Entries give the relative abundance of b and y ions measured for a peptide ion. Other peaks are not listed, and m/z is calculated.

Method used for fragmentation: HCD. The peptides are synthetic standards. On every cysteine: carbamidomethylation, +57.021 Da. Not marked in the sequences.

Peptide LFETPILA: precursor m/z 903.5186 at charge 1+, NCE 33
(203.139, 30%) y(2)
(261.160, 54%) b(2)
(316.223, 5%) y(3)
(390.202, 29%) b(3)
(413.276, 100%) y(4)
(491.250, 23%) b(4)
(514.324, 14%) y(5)
(588.303, 24%) b(5)
(701.387, 13%) b(6)
(814.471, 4%) b(7)

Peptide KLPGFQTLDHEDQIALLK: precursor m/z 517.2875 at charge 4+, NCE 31
(147.113, 42%) y(1)
(187.144, 10%) y(3)++
(242.186, 28%) b(2)
(260.197, 35%) y(2)
(272.168, 3%) b(5)++
(336.197, 3%) b(6)++
(339.239, 3%) b(3)
(373.281, 17%) y(3)
(386.721, 5%) b(7)++
(396.261, 50%) b(4)
(444.318, 50%) y(4)
(533.798, 26%) y(9)++
(543.329, 26%) b(5)
(557.402, 17%) y(5)
(591.312, 44%) y(10)++
(602.984, 42%) b(16)+++
(608.988, 23%) y(16)+++
(647.854, 41%) y(11)++
(671.388, 5%) b(6)
(685.461, 7%) y(6)
(691.341, 9%) b(12)++
(698.378, 100%) y(12)++
(755.370, 15%) b(13)++
(762.407, 7%) y(13)++
(772.435, 3%) b(7)
(800.488, 13%) y(7)
(864.452, 3%) y(15)++
(929.530, 14%) y(8)
(1066.589, 5%) y(9)
(1181.616, 5%) y(10)

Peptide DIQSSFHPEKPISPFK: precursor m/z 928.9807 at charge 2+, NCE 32
(147.113, 13%) y(1)
(229.118, 16%) b(2)
(294.181, 17%) y(2)
(357.177, 29%) b(3)
(391.234, 76%) y(3)
(444.209, 10%) b(4)
(478.266, 43%) y(4)
(521.800, 3%) y(9)++
(531.241, 3%) b(5)
(590.330, 9%) y(10)++
(591.350, 3%) y(5)
(663.864, 2%) y(11)++
(678.309, 4%) b(6)
(688.403, 51%) y(6)
(707.380, 4%) y(12)++
(733.867, 1%) b(13)++
(750.896, 11%) y(13)++
(782.394, 2%) b(14)++
(814.925, 8%) y(14)++
(815.368, 47%) b(7)
(816.498, 14%) y(7)
(855.928, 3%) b(15)++
(871.467, 7%) y(15)++
(945.540, 6%) y(8)
(1041.464, 8%) b(9)
(1042.593, 100%) y(9)
(1169.559, 15%) b(10)
(1179.652, 18%) y(10)
(1266.611, 2%) b(11)
(1326.720, 6%) y(11)
(1379.695, 11%) b(12)
(1413.753, 6%) y(12)
(1466.727, 13%) b(13)
(1500.785, 10%) y(13)
(1628.843, 1%) y(14)
(1710.849, 1%) b(15)

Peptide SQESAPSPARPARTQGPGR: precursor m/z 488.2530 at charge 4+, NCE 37
(175.119, 13%) y(1)
(216.098, 41%) b(2)
(345.140, 4%) b(3)
(386.215, 6%) y(4)
(421.733, 1%) y(8)++
(421.906, 14%) y(12)+++
(450.916, 7%) y(13)+++
(470.260, 15%) y(9)++
(483.267, 100%) y(14)+++
(506.946, 29%) y(15)+++
(514.273, 3%) y(5)
(535.957, 86%) y(16)+++
(548.310, 4%) y(10)++
(573.624, 17%) b(17)+++
(578.971, 94%) y(17)+++
(615.321, 14%) y(6)
(632.355, 14%) y(12)++
(675.871, 10%) y(13)++
(724.397, 19%) y(14)++
(759.916, 3%) y(15)++
(803.432, 3%) y(16)++

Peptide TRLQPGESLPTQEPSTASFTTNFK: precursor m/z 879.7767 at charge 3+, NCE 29
(147.113, 3%) y(1)
(258.156, 2%) b(2)
(294.181, 4%) y(2)
(371.240, 2%) b(3)
(391.711, 3%) b(7)++
(408.224, 5%) y(3)
(435.227, 5%) b(8)++
(491.769, 3%) b(9)++
(499.299, 46%) b(4)
(509.272, 8%) y(4)
(540.296, 3%) b(10)++
(590.820, 2%) b(11)++
(600.798, 28%) y(11)++
(610.320, 15%) y(5)
(653.373, 3%) b(6)
(654.849, 4%) b(12)++
(665.320, 1%) y(12)++
(719.370, 13%) b(13)++
(757.388, 10%) y(6)
(782.416, 15%) b(7)
(811.413, 2%) b(15)++
(828.399, 14%) y(15)++
(844.420, 26%) y(7)
(869.448, 20%) b(8)
(884.941, 2%) y(16)++
(897.455, 1%) b(17)++
(915.457, 17%) y(8)
(982.532, 100%) b(9)
(1016.505, 12%) y(9)
(1070.016, 2%) y(20)++
(1103.537, 13%) y(10)
(1180.632, 10%) b(11)
(1200.589, 94%) y(11)
(1308.691, 7%) b(12)
(1329.632, 14%) y(12)
(1437.733, 30%) b(13)
(1457.691, 2%) y(13)
(1558.738, 2%) y(14)
(1655.791, 5%) y(15)

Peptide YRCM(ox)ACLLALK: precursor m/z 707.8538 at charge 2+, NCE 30
(147.113, 96%) y(1)
(260.197, 55%) y(2)
(331.234, 47%) y(3)
(429.656, 13%) b(6)++
(444.318, 9%) y(4)
(486.198, 49%) b(7)++
(542.740, 34%) b(8)++
(578.259, 23%) b(9)++
(858.306, 9%) b(6)
(971.390, 47%) b(7)
(1084.474, 26%) b(8)
(1155.511, 100%) b(9)
(1268.595, 30%) b(10)

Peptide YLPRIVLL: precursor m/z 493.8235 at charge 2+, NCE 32
(132.102, 10%) y(1)
(245.186, 6%) y(2)
(277.155, 7%) b(2)
(355.750, 2%) y(6)++
(530.309, 3%) b(4)
(643.393, 6%) b(5)
(710.492, 100%) y(6)
(742.461, 16%) b(6)
(823.576, 2%) y(7)
(855.545, 8%) b(7)

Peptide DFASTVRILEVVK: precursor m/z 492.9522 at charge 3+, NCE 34
(147.113, 25%) y(1)
(246.181, 14%) y(2)
(263.103, 21%) b(2)
(334.140, 3%) b(3)
(345.250, 5%) y(3)
(474.292, 3%) y(4)
(478.319, 1%) y(8)++
(528.842, 5%) y(9)++
(572.358, 40%) y(10)++
(607.877, 100%) y(11)++
(681.411, 1%) y(12)++

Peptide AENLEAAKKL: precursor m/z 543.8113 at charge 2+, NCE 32
(132.102, 8%) y(1)
(201.087, 100%) b(2)
(260.197, 49%) y(2)
(315.130, 92%) b(3)
(386.750, 10%) y(7)++
(388.292, 27%) y(3)
(428.214, 26%) b(4)
(443.771, 45%) y(8)++
(459.329, 24%) y(4)
(478.264, 4%) b(9)++
(508.293, 23%) y(9)++
(530.366, 54%) y(5)
(557.257, 9%) b(5)
(628.294, 5%) b(6)
(659.409, 90%) y(6)
(699.331, 5%) b(7)
(772.493, 44%) y(7)
(886.536, 80%) y(8)
(955.521, 5%) b(9)
(1015.578, 4%) y(9)

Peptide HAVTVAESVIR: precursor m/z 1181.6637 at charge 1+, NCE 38
(175.119, 36%) y(1)
(209.103, 100%) b(2)
(288.203, 7%) y(2)
(308.172, 48%) b(3)
(387.271, 5%) y(3)
(409.219, 25%) b(4)
(474.303, 36%) y(4)
(508.288, 20%) b(5)
(579.325, 18%) b(6)
(603.346, 6%) y(5)
(674.383, 8%) y(6)
(708.367, 16%) b(7)
(773.452, 5%) y(7)
(795.400, 16%) b(8)
(894.468, 6%) b(9)
(1044.605, 6%) y(10)

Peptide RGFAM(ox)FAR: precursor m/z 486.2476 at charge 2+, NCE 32
(175.119, 100%) y(1)
(214.130, 3%) b(2)
(246.156, 7%) y(2)
(290.139, 14%) b(5)++
(361.198, 4%) b(3)
(363.673, 2%) b(6)++
(393.224, 13%) y(3)
(399.192, 2%) b(7)++
(432.235, 21%) b(4)
(540.260, 1%) y(4)
(579.271, 27%) b(5)
(611.297, 5%) y(5)
(726.339, 21%) b(6)
(758.365, 3%) y(6)
(797.376, 17%) b(7)
(815.387, 20%) y(7)

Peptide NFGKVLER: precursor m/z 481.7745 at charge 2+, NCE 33
(175.119, 21%) y(1)
(262.119, 15%) b(2)
(304.162, 6%) y(2)
(319.140, 6%) b(3)
(322.708, 6%) y(5)++
(351.219, 13%) y(6)++
(417.246, 25%) y(3)
(424.753, 31%) y(7)++
(516.314, 59%) y(4)
(546.303, 2%) b(5)
(644.409, 17%) y(5)
(701.430, 100%) y(6)
(848.499, 6%) y(7)